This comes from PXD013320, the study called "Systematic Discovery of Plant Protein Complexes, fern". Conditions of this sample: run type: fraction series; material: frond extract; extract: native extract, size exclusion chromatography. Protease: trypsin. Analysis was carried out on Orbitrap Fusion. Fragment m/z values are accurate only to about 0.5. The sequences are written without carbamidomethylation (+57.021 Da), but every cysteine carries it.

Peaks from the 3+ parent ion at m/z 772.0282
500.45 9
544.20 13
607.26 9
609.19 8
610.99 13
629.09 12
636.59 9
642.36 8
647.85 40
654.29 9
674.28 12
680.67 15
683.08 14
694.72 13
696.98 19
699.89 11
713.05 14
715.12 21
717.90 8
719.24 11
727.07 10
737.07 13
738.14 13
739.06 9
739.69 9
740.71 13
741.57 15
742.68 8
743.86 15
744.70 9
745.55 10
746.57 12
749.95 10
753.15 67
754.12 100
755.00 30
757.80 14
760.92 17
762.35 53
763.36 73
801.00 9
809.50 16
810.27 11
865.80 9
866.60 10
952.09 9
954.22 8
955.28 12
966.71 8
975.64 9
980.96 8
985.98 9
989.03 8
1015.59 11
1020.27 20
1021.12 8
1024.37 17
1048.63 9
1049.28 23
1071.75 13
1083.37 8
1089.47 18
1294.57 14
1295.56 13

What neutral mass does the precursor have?
Multiplying (m/z − 1.00728) by 3 gives a neutral mass of 2313.063 Da.

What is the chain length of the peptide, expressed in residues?
Residue count: 21.

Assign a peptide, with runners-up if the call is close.
HEDISDGEHPGADLQQIAPER
ID confidence: 99%
Runners-up: none in contention

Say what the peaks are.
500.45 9 ?
544.20 13 ?
607.26 9 ?
609.19 8 ?
610.99 13 ?
629.09 12 ?
636.59 9 ?
642.36 8 ?
647.85 40 y12 2+
654.29 9 ?
674.28 12 ?
680.67 15 b13 2+
683.08 14 ?
694.72 13 ?
696.98 19 ?
699.89 11 ?
713.05 14 ?
715.12 21 ?
717.90 8 ?
719.24 11 ?
727.07 10 ?
737.07 13 ?
738.14 13 ?
739.06 9 ?
739.69 9 ?
740.71 13 ?
741.57 15 ?
742.68 8 ?
743.86 15 ?
744.70 9 ?
745.55 10 ?
746.57 12 ?
749.95 10 ?
753.15 67 ?
754.12 100 b7
755.00 30 b7 iso1
757.80 14 ?
760.92 17 ?
762.35 53 ?
763.36 73 ?
801.00 9 ?
809.50 16 y15 2+
810.27 11 ?
865.80 9 ?
866.60 10 ?
952.09 9 ?
954.22 8 y8
955.28 12 ?
966.71 8 ?
975.64 9 ?
980.96 8 ?
985.98 9 ?
989.03 8 ?
1015.59 11 ?
1020.27 20 b9
1021.12 8 b9 iso1
1024.37 17 y19 2+
1048.63 9 ?
1049.28 23 ?
1071.75 13 ?
1083.37 8 ?
1089.47 18 ?
1294.57 14 y12
1295.56 13 y12 iso1

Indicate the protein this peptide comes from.
Uncharacterized protein (KP509_34G055000, A0A8T2QK62), residues 4195 to 4215.